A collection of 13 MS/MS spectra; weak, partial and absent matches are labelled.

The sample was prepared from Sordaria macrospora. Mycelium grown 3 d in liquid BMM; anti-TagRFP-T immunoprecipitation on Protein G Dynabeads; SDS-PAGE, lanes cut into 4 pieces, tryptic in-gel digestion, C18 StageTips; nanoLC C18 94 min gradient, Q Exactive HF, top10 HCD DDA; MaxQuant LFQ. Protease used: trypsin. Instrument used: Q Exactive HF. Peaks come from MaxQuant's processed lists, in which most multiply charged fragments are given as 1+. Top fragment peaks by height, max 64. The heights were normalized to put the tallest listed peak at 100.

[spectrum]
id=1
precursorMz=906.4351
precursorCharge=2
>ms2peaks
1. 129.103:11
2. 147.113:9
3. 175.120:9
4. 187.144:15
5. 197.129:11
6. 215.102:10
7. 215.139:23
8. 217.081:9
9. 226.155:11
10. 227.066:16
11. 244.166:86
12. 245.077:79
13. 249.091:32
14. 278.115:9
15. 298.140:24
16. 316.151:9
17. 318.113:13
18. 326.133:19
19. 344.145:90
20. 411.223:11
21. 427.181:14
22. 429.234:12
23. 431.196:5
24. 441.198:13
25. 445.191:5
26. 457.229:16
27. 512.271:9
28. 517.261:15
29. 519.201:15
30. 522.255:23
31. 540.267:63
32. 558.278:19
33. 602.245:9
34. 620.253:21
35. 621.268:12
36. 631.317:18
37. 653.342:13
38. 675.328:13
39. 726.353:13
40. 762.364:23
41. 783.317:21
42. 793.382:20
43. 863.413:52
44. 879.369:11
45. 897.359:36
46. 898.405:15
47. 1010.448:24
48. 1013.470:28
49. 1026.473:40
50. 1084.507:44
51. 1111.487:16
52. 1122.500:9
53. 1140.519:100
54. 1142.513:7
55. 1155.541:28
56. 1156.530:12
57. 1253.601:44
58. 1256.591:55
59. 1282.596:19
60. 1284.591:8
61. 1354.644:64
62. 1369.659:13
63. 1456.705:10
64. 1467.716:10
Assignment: EDVLTINYTSGTTGDPK selected as M+1 (very strong, 99%)
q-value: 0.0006 | Protein: AMP-dependent synthetase/ligase domain-containing protein (SMACR_02381, A0A8S8ZQL4) | Protein's organism: Sordaria macrospora | Neutral mass: 1810.856 Da (M+1 peak) | Order not fixed by the main ion series: E1-D2, G11-T12, T13-D15
Fragment annotation: 1140.52 y11; 344.15 b3; 244.17 y2; 245.08 b2; 1354.64 y13; 540.27 b5-18; 863.41 y9; 1253.60 y12; 1026.47 y10; 762.36 y8; 215.14 int LT; 558.28 b5; 326.13 b3-18; 457.23 b4; 227.07 b2-18; 517.26 y5; 187.14 int LT-28; 675.33 y7; 429.23 a4; 197.13 int LT-18; 226.16 y2-18; 129.10 y1-18; 215.10 int DV; 147.11 y1; 217.08 a2; 1122.50 y11-18; 316.15 a3; 278.12 int NY

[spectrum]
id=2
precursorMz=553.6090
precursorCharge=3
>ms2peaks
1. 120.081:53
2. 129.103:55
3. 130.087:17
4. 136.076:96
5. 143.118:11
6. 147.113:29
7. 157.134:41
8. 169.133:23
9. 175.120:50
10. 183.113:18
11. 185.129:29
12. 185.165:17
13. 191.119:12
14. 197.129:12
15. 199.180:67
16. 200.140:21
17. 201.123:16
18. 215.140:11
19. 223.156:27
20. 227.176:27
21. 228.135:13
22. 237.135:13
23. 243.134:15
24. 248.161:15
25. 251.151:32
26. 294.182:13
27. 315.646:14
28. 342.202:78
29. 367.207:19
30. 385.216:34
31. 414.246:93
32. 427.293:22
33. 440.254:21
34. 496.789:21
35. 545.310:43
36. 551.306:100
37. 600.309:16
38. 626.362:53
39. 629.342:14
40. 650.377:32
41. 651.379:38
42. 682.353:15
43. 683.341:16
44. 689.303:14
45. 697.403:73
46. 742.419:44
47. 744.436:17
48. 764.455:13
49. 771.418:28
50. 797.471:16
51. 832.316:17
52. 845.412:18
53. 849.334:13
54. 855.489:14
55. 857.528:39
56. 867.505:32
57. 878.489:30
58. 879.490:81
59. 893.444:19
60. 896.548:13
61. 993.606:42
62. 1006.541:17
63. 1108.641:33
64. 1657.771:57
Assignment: [Formyl]-LGNDSNYGLAAAVHTK (very weak, 35%)
Neutral mass: 1657.805 Da
Fragment annotation: 136.08 imm Y; 697.40 y7; 129.10 y1-18; 626.36 y6; 385.22 y3; 867.51 y9; 147.11 y1; 367.21 y3-18; 130.09 y1-17; 832.32 b8-17; 248.16 y2; 849.33 b8

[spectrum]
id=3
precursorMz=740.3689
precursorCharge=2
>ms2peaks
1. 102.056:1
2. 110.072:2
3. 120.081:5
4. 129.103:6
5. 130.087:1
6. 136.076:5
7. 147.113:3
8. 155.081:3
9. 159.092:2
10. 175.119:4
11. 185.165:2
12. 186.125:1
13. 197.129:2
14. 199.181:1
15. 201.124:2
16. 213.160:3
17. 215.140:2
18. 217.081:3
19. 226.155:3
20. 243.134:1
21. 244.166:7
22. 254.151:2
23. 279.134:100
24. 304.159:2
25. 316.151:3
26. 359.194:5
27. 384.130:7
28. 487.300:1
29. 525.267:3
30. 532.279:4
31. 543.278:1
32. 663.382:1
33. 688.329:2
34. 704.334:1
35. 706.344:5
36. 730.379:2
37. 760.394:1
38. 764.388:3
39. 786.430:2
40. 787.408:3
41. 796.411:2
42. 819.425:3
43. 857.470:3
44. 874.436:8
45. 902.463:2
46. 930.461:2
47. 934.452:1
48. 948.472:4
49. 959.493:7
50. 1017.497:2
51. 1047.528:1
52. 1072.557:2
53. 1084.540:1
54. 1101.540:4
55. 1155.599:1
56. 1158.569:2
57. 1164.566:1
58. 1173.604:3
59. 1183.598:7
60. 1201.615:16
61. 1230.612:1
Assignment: EIGKDYIEPGVPY (very strong, 99%)
Precursor error: -4.1 ppm | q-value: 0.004 | Protein: dolichyl-phosphate-mannose--protein mannosyltransferase (SMACR_06805, A0A8S8ZM15) | Protein's organism: Sordaria macrospora | Neutral mass: 1478.723 Da | Order not fixed by the main ion series: E1-I2, G3-D5, P9-V11, P12-Y13
Fragment annotation: 279.13 y2; 1201.62 b11; 1183.60 b11-18; 136.08 imm Y; 706.34 b6; 948.47 b8; 532.28 y5; 155.08 int PG; 525.27 b5-18; 819.43 b7; 254.15 int PGV; 930.46 b8-18; 688.33 b6-18; 215.14 a2; 197.13 int VP; 243.13 b2; 186.13 int GK; 1084.54 b10-18; 543.28 b5; 102.06 a1

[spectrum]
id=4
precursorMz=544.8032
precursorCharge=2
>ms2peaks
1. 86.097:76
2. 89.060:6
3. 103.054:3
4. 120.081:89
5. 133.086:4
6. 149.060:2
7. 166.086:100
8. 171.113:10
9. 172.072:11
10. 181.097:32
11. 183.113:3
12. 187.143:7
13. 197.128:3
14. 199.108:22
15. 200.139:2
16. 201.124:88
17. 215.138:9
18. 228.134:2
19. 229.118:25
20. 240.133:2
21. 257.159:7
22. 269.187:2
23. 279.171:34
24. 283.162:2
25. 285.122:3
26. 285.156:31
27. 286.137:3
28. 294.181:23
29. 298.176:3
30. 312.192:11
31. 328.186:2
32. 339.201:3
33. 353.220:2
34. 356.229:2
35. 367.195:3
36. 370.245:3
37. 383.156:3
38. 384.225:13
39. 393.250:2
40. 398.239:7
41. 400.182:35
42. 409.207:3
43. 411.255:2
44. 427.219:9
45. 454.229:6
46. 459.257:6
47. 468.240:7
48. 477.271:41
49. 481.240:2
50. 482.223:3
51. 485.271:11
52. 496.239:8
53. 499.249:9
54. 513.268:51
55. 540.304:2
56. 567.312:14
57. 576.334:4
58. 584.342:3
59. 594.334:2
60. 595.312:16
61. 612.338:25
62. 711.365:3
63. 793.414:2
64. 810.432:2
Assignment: DIGNIVPTLF (very strong, 99%)
Precursor error: +0.4 ppm | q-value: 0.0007 | Protein: Linoleate diol synthase (SMACR_09193, A0A8S9A3N1) | Protein's organism: Sordaria macrospora | Neutral mass: 1087.592 Da | Order not fixed by the main ion series: D1-I2, P7-T8
Fragment annotation: 166.09 y1; 120.08 imm F; 201.12 a2; 86.10 imm L/I; 513.27 b5; 477.27 y4; 400.18 b4; 279.17 y2; 181.10 int PT-18; 285.16 int IGN; 612.34 b6; 229.12 b2; 294.18 int PTL-18; 199.11 int PT; 595.31 b6-17; 384.23 int GNIV; 485.27 a5; 312.19 int PTL; 172.07 int GN; 171.11 int IG; 215.14 int TL; 496.24 b5-17; 187.14 int TL-28; 398.24 int IGNI; 459.26 y4-18; 576.33 y5; 584.34 a6; 197.13 int VP; 286.14 b3; 298.18 int VPT; 383.16 b4-17; 228.13 int NI; 200.14 int NI-28; 793.41 b8-17; 594.33 b6-18; 810.43 b8

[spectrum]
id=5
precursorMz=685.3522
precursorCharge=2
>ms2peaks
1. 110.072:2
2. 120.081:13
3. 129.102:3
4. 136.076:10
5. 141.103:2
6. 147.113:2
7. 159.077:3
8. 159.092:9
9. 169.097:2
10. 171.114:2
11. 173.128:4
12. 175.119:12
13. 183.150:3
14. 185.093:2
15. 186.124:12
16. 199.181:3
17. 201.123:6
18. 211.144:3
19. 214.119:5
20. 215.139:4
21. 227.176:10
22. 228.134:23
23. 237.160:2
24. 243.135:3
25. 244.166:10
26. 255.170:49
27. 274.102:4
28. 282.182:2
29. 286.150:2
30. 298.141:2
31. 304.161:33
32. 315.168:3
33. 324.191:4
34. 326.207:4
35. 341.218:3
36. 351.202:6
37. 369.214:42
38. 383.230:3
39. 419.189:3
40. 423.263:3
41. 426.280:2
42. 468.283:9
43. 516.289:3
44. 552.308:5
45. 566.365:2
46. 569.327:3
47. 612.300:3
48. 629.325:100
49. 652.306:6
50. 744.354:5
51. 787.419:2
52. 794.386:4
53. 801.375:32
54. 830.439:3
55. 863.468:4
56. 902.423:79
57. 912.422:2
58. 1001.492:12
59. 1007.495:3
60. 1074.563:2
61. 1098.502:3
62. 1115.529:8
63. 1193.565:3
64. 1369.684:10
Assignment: [Formyl]-IINVTGDPIDER (strong, 85%)
Precursor error: +1.0 ppm | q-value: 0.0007 | Protein: ATP synthase subunit beta (SMACR_04164, A0A8S8ZKG8) | Protein's organism: Sordaria macrospora | Neutral mass: 1368.690 Da | Order not fixed by the main ion series: I1-I2, P8-I9
Fragment annotation: 629.33 y5; 902.42 y8; 255.17 b2; 369.21 b3; 304.16 y2; 801.38 y7; 228.13 int IN; 1001.49 y9; 186.12 int NV-28; 175.12 y1; 227.18 a2; 468.28 b4; 1115.53 y10; 201.12 int VT; 351.20 b3-18; 214.12 int NV; 744.35 y6; 552.31 b5-17; 274.10 int TGD; 173.13 int VT-28; 419.19 y3; 211.14 int PI; 315.17 int NVT; 159.08 int TG; 183.15 int PI-28; 569.33 b5; 612.30 y5-17; 1098.50 y10-17; 341.22 a3; 237.16 b2-18; 286.15 y2-18

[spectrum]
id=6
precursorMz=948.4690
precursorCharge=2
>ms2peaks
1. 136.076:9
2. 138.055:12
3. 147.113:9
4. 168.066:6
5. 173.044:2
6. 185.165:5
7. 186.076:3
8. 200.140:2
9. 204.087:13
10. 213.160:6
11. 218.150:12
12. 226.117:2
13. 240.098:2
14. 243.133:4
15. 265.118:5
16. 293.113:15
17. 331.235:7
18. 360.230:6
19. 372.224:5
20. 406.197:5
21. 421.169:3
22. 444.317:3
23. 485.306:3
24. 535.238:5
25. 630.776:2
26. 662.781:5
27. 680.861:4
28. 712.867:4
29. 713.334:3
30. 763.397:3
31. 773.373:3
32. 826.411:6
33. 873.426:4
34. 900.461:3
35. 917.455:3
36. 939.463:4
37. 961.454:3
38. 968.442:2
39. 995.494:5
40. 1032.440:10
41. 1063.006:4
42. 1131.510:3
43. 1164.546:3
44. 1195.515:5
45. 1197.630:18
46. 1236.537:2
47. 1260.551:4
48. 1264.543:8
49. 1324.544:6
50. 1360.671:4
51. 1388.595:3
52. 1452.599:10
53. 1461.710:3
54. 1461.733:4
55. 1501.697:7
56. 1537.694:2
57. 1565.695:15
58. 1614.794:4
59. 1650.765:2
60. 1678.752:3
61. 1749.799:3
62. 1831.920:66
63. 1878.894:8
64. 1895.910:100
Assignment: YELEYPSIHYDLPQK selected as M+1 (very strong, 99%)
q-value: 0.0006 | Protein: 3-hydroxy-3-methylglutaryl coenzyme A reductase (SMACR_01392, A0A8S8ZVW0) | Protein's organism: Sordaria macrospora | Neutral mass: 1894.923 Da (M+1 peak) | Order not fixed by the main ion series: Y1-E2, P6-I8, Y10-D11, P13-Q14
Fragment annotation: 1197.63 y10; 293.11 b2; 147.11 y1; 136.08 imm Y; 265.12 a2; 406.20 b3; 372.22 y3; 535.24 b4; 1360.67 y11; 939.46 prec-17^2; 900.46 y7; 485.31 y4; 763.40 y6

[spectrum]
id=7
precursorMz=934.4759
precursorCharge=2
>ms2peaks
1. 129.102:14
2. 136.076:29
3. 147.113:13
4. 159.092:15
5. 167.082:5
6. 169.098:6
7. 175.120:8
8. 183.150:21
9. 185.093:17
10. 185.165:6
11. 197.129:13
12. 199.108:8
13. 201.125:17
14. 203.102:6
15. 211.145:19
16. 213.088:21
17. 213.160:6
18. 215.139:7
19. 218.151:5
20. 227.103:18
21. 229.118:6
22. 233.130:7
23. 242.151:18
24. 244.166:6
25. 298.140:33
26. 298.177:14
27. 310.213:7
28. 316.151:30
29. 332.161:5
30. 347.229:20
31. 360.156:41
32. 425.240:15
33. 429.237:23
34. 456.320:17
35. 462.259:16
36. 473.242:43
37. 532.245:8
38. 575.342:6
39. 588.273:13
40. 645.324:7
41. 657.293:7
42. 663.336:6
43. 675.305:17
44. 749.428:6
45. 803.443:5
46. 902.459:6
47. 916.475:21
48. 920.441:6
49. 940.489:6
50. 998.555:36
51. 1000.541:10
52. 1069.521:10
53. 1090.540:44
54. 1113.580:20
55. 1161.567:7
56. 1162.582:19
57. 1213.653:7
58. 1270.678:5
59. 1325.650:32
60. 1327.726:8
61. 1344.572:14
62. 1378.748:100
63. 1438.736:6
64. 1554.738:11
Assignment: DSILLYAGINSSADDIAK selected as M+2 (strong, 85%)
Protein: Guanine nucleotide-exchange factor SEC12 (SMACR_06448, A0A8S8ZIM4) | Protein's organism: Sordaria macrospora | Neutral mass: 1866.937 Da (M+2 peak) | Order not fixed by the main ion series: D1-I3, L5-Y6, G8-I9, N10-I16
Fragment annotation: 1090.54 y11; 298.14 b3-18; 316.15 b3; 136.08 imm Y; 429.24 b4; 242.15 int AGI; 201.13 y2-17; 129.10 y1-18; 147.11 y1; 1161.57 y12; 920.44 y9; 218.15 y2

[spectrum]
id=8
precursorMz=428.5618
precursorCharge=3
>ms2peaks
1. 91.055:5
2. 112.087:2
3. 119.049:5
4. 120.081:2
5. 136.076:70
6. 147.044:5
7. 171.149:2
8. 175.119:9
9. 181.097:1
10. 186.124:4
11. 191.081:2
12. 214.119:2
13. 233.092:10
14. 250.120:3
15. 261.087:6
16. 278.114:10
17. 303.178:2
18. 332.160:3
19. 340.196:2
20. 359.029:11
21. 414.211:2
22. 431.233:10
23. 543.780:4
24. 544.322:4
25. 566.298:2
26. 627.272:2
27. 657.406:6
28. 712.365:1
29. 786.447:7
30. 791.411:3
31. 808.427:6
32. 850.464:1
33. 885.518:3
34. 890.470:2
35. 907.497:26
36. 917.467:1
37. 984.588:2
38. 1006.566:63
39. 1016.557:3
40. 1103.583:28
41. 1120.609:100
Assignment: YNVVEILQQR, carrying a sodium ion in place of a proton (+21.982 Da) at an undetermined site (strong, 90%)
Protein: Plasma membrane ATPase (SMACR_02399, A0A8S8ZI81) | Protein's organism: Sordaria macrospora | Neutral mass: 1282.664 Da
Fragment annotation: 1120.61 y9; 136.08 imm Y; 1006.57 y8; 1103.58 y9-17; 907.50 y7; 278.11 b2; 431.23 y3; 175.12 y1; 808.43 y6; 657.41 y5; 261.09 b2-17; 544.32 y4; 186.12 int NV-28; 250.12 a2; 303.18 y2; 890.47 y7-17; 414.21 y3-17; 214.12 int NV; 112.09 imm R-17; 627.27 b5

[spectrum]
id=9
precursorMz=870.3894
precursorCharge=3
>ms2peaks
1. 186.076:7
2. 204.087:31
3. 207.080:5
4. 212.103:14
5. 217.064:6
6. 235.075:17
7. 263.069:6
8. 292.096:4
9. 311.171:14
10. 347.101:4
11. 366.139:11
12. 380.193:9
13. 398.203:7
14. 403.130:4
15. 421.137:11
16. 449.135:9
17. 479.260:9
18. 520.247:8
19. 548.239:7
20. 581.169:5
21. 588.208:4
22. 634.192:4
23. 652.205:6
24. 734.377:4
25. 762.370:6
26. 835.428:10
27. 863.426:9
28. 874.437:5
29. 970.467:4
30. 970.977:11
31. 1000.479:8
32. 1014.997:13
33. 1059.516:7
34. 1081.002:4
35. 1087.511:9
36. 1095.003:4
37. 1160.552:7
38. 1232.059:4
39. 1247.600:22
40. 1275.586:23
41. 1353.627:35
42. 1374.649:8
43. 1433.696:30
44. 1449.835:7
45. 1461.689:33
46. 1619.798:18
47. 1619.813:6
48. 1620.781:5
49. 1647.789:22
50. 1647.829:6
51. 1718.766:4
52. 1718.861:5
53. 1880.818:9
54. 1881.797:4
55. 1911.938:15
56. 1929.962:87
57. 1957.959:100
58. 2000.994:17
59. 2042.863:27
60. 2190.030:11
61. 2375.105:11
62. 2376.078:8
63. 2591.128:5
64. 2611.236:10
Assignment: M[Oxidation]SGEC[Carbamidomethyl]APNVSVSVSTSHTTISGGGS[Formyl]R (very weak, 25%); or M[Oxidation]SGEC[Carbamidomethyl]APNVSVSVSTSHTTIS[Formyl]GGGSR (very weak, 25%); or M[Oxidation]SGEC[Carbamidomethyl]APNVSVSVSTSHTT[Formyl]ISGGGSR (very weak, 15%); or M[Oxidation]SGEC[Carbamidomethyl]APNVSVSVS[Formyl]TSHTTISGGGSR (very weak, 5%)
The peaks do not settle the modification site.
Neutral mass: 2608.146 Da
Fragment annotation for the first candidate: 1957.96 y20; 1461.69 y15; 1275.59 y13; 1647.79 y17; 235.08 b2; 311.17 int PNV; 1015.00 y21^2; 421.14 b4; 2375.11 y24; 970.98 y20-17^2; 1087.51 y11; 863.43 y9; 1374.65 y14; 1000.48 y10; 548.24 y6; 398.20 int PNVS; 652.21 b6; 762.37 y8; 217.06 b2-18; 581.17 b5; 207.08 a2; 347.10 int GEC[Carbamidomethyl]; 970.47 y20-18^2; 634.19 b6-18; 292.10 b3; 1095.00 y22^2; 403.13 b4-18; 588.21 b6-64

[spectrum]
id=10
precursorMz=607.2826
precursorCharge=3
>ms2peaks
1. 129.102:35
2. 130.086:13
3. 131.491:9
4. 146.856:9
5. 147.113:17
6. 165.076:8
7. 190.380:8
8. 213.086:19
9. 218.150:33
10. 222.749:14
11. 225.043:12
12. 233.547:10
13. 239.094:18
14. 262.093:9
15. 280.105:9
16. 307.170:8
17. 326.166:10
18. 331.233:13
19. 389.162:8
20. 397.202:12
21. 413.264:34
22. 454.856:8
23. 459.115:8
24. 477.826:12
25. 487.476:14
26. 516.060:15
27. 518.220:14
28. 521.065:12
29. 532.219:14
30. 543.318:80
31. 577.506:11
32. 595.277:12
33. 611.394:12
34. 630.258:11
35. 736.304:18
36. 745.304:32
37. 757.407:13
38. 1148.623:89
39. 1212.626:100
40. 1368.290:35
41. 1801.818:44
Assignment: [Formyl]-HNHTYGSHTVDPDLAK (very weak, 35%)
Neutral mass: 1818.826 Da
Fragment annotation: 543.32 y5; 129.10 y1-18; 218.15 y2; 745.30 b13^2; 736.30 b13-18^2; 147.11 y1; 532.22 b9^2; 130.09 y1-17; 331.23 y3; 757.41 y7; 630.26 b11-18^2; 280.11 b2; 262.09 b2-18; 389.16 a3

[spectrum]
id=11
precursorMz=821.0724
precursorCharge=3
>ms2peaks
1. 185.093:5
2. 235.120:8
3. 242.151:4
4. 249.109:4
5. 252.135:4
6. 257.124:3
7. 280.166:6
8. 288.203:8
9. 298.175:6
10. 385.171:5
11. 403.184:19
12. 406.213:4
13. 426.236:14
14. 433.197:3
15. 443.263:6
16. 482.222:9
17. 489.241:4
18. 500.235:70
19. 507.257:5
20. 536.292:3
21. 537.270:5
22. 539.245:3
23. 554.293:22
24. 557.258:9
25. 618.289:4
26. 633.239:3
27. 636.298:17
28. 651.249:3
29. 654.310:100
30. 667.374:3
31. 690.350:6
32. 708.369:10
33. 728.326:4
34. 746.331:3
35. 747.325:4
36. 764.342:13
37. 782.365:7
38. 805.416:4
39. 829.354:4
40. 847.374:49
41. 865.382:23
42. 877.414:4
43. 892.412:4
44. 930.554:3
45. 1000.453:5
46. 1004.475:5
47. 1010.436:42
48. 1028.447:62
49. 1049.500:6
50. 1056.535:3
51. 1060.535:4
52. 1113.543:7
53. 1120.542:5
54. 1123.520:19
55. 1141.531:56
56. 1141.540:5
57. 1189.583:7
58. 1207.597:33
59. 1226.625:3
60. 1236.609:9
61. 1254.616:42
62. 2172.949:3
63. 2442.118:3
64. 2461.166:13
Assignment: HPWDDITYLLPSLQQPGPPGTE (very strong, 99%)
Precursor error: -0.3 ppm | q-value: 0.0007 | Protein: ATP citrate synthase (acl1, A0A8S8ZNB4) | Protein's organism: Sordaria macrospora | Neutral mass: 2460.195 Da | Order not fixed by the main ion series: H1-P2, W3-D5, P11-Q14, P19-G20, T21-E22
Fragment annotation: 654.31 y7; 500.24 y5; 1028.45 b8; 1141.53 b9; 847.37 b7-18; 1254.62 b10; 1010.44 b8-18; 1207.60 y12; 865.38 b7; 554.29 int PSLQQ; 1123.52 b9-18; 403.18 y4; 636.30 y7-18; 426.24 int PSLQ; 764.34 b6; 557.26 y6; 482.22 y5-18; 1236.61 b10-18; 235.12 b2; 782.37 y8; 1189.58 y12-18; 1113.54 a9; 280.17 int LPS-18; 298.18 int LPS; 507.26 int PGPPGT; 1000.45 a8; 385.17 y4-18; 185.09 int PS; 892.41 y9-18; 252.14 int PGP; 249.11 y2; 242.15 int LQ; 728.33 int PWDDIT; 539.25 y6-18; 257.12 int QQ; 633.24 b5-18; 1226.63 a10; 746.33 b6-18; 651.25 b5; 433.20 b7^2

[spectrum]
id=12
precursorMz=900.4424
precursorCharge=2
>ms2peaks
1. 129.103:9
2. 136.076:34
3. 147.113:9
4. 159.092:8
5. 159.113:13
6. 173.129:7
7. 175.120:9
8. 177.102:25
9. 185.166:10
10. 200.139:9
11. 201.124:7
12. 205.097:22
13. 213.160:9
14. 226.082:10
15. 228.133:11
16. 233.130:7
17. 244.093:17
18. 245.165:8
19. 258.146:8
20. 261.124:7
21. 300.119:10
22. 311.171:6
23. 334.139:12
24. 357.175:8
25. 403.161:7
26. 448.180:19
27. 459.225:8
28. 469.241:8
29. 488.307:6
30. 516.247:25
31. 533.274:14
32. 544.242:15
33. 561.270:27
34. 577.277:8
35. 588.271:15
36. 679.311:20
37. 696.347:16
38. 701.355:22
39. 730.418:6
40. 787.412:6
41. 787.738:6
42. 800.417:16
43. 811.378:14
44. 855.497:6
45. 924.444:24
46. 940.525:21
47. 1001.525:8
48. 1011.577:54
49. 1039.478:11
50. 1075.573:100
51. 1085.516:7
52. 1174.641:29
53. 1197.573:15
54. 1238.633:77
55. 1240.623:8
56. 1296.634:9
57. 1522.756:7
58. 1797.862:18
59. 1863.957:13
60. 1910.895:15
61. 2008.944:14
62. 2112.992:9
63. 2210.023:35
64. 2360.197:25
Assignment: GFENIYPTM[Oxidation]LELVEK selected as M+1 (strong, 90%)
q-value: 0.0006 | Protein: ATP-dependent RNA helicase (SMACR_00881, A0A8S8ZN63) | Protein's organism: Sordaria macrospora | Neutral mass: 1798.870 Da (M+1 peak) | Order not fixed by the main ion series: G1-F2, P7-E11, L12-E14
Fragment annotation: 1075.57 y9; 1238.63 y10; 1011.58 y9-64; 136.08 imm Y; 1174.64 y10-64; 561.27 b5; 177.10 a2; 205.10 b2; 701.36 int PTM[Oxidation]LEL; 448.18 b4; 544.24 b5-17; 588.27 int PTM[Oxidation]LE; 533.27 a5; 334.14 b3; 147.11 y1; 129.10 y1-18; 357.18 int ENI; 258.15 y2-18; 459.23 int PTM[Oxidation]L; 488.31 y4

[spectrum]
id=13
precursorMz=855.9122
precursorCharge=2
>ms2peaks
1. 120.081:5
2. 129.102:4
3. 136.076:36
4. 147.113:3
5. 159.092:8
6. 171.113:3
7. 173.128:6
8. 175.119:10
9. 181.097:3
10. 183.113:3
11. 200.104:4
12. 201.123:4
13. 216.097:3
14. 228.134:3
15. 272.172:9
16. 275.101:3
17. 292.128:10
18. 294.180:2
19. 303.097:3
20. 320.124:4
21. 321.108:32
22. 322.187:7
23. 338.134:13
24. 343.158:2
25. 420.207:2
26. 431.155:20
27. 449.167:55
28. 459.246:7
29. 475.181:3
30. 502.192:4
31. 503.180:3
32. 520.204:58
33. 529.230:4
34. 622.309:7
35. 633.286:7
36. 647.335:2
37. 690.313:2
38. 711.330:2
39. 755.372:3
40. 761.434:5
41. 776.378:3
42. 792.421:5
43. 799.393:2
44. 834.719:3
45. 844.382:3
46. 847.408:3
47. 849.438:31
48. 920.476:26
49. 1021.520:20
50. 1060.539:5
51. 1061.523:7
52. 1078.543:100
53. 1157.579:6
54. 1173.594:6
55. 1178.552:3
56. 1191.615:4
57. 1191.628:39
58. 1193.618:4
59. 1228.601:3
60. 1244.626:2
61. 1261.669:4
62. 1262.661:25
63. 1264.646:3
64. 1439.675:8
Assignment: [Formyl]-EYQALGTAGGLYHFR (strong, 85%)
Precursor error: -3.7 ppm | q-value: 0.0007 | Protein: Mannose-1-phosphate guanyltransferase (SMACR_06963, A0A8S8ZJ48) | Protein's organism: Sordaria macrospora | Neutral mass: 1709.810 Da | Order not fixed by the main ion series: E1-Y2, G10-L11
Fragment annotation: 1078.54 y10; 520.20 b4; 449.17 b3; 1191.63 y11; 136.08 imm Y; 321.11 b2; 849.44 y7; 920.48 y8; 1262.66 y12; 431.16 b3-18; 1021.52 y9; 292.13 int YQ; 175.12 y1; 459.25 y3; 622.31 y4; 633.29 b5; 322.19 y2; 1061.52 y10-17; 120.08 imm F; 792.42 y6; 1060.54 y10-18; 200.10 int QA; 502.19 b4-18; 844.38 b8-18; 847.41 prec-17^2; 503.18 b4-17; 228.13 int GGL; 303.10 b2-18; 171.11 int LG; 690.31 b6